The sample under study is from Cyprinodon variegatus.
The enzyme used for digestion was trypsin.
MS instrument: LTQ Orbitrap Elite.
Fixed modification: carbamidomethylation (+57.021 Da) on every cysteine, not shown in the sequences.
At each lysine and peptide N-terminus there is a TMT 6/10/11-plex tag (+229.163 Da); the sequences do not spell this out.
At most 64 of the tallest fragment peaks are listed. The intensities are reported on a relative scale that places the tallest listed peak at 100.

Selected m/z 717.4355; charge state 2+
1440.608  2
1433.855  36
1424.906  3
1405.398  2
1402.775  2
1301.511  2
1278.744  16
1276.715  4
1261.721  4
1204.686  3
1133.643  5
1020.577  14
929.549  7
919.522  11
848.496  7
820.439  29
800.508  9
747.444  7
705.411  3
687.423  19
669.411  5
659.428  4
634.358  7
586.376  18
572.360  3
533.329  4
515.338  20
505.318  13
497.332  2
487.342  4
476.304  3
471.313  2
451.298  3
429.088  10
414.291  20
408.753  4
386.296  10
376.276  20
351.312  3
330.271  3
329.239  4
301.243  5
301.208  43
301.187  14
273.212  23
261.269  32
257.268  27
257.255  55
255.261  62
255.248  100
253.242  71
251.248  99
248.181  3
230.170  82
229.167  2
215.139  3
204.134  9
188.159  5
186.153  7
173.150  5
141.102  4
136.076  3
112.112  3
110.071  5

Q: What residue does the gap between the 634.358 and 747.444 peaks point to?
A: The two peaks differ by 113.086; this matches leucine or isoleucine (L/I), residue mass 113.084.

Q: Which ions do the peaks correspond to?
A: y1 376.28; y2 505.32; y3 634.36; y4 747.44; y5 848.50; y6 919.52; y7 1020.58; b1 301.21; b2 414.29; b3 515.34; b4 586.38; b5 687.42; b6 800.51; b7 929.55; b3-H2O 497.33; b5-H2O 669.41; a1 273.21; a2 386.30; a3 487.34; a5 659.43; precursor 1433.86; whole tag 230.17

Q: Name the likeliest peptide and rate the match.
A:
1. AITATLEEK [very high]

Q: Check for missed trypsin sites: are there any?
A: No missed cleavages.